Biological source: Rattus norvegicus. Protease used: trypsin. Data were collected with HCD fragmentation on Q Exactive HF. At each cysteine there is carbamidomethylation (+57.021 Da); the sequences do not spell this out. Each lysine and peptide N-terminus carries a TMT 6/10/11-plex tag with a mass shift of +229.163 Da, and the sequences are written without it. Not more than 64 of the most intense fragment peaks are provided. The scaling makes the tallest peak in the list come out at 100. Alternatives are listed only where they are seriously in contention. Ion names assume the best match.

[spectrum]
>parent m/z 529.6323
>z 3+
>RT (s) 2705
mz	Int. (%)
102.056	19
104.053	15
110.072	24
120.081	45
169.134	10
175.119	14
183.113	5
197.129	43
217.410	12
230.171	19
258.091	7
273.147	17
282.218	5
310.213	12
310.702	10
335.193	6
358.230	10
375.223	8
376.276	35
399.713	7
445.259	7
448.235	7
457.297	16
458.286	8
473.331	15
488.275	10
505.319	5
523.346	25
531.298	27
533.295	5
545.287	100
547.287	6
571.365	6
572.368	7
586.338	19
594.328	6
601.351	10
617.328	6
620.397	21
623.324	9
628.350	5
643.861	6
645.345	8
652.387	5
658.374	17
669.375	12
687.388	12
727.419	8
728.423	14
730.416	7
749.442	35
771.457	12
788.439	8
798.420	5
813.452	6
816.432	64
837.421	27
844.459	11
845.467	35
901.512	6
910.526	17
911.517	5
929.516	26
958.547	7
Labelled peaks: 175.119 -> y1, 448.235 -> y3, 545.287 -> y4, 273.147 -> y4^2, 658.374 -> y5, 771.457 -> y6, 358.230 -> b1, 457.297 -> b2, 586.338 -> b3, 687.388 -> b4, 816.432 -> b5, 929.516 -> b6, 669.375 -> b4-H2O, 798.420 -> b5-H2O, 788.439 -> a5, 102.056 -> imm. E, 230.171 -> whole tag
What it could be:
  QVETELLPCLR (99%)
Monoisotopic mass: 1585.8701 Da | Explained intensity: 38% | Source protein: Aflatoxin B1 aldehyde reductase member 2 (Akr7a2, Q8CG45) | Protein positions: 214-224